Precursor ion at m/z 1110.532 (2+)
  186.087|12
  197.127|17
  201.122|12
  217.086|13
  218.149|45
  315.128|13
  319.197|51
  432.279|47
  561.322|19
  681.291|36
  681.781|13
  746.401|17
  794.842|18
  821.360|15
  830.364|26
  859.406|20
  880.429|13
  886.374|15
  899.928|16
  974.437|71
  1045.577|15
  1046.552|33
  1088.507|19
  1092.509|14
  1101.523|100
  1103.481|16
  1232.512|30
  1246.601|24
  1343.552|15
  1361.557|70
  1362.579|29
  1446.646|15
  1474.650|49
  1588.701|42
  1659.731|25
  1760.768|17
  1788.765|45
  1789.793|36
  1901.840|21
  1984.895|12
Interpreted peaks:
* 1101.523 = precursor-H2O++
* 974.437 = b8
* 1361.557 = b11
* 319.197 = y3
* 1474.650 = b12
* 432.279 = y4
* 218.149 = y2
* 1788.765 = b15
* 1588.701 = b13
* 681.291 = b11++
* 1232.512 = b10
* 830.364 = b14++
* 1659.731 = b14
* 1246.601 = y11
* 1901.840 = b16
* 859.406 = b7
* 561.322 = y5
* 794.842 = b13++
* 746.401 = y7
* 1760.768 = a15
* 1103.481 = b9
* 886.374 = b15-NH3++
* 821.360 = b14-H2O++
* 1343.552 = b11-H2O
* 1446.646 = a12
* 315.128 = internal NAE
* 880.429 = y15++
* 186.087 = internal NA
* 1984.895 = b17-H2O
* 201.122 = y2-NH3
Assignment: ETTERLEDEEEINAELTAK (99%)
Theoretical neutral mass: 2219.0441 Da
Intensity explained: 82%
Backbone bonds with an ion: 12 of 18
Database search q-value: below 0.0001

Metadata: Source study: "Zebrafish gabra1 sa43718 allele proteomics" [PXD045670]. The sample material stems from Danio rerio. Proteomics of whole brain homogenates from zebrafish larvae carrying the gabra1 sa43718 nonsense allele compared with wildtype siblings. Pools of nine brains per genotype with two biological replicates were analysed to find proteins with abnormal expression after loss of gabra1 function. Recorded for this sample: material: whole brain homogenate. The enzyme used for digestion was trypsin. Data acquired on Q Exactive.